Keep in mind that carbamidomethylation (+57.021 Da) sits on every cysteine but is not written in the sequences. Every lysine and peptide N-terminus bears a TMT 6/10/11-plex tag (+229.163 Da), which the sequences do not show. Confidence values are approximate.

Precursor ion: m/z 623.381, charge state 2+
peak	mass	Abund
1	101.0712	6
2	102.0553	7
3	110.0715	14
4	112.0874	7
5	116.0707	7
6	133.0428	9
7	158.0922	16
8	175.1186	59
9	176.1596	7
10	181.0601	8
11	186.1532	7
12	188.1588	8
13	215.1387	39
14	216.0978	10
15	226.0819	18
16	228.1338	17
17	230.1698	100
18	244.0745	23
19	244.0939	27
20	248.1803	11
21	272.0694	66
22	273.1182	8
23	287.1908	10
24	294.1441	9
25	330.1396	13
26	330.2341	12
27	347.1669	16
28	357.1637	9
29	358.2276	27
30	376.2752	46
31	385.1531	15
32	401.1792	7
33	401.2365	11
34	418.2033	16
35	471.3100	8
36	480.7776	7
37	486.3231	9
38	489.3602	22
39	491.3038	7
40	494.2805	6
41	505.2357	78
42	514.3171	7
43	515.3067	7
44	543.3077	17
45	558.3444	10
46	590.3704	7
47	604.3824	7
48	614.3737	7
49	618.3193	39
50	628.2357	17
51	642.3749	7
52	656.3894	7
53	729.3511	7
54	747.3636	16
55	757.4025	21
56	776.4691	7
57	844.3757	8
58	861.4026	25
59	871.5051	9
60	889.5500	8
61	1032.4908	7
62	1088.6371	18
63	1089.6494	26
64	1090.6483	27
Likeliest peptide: GNIQDLK (moderate)
Assigned peaks: 376.2752 = y1; 489.3602 = y2; 604.3824 = y3; 287.1908 = b1; 401.2365 = b2; 514.3171 = b3; 642.3749 = b4; 757.4025 = b5; 486.3231 = a3; 614.3737 = precursor-H2O^2; 101.0712 = imm(Q); 230.1698 = cleaved tag

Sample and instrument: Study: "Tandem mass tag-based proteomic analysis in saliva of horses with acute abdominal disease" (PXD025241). Sampled organism(s): Equus caballus. Sample details: material: saliva; mixed conditions: acute abdominal disease and healthy horses with pooled internal standard. Digested with trypsin. MS instrument: Q Exactive Plus.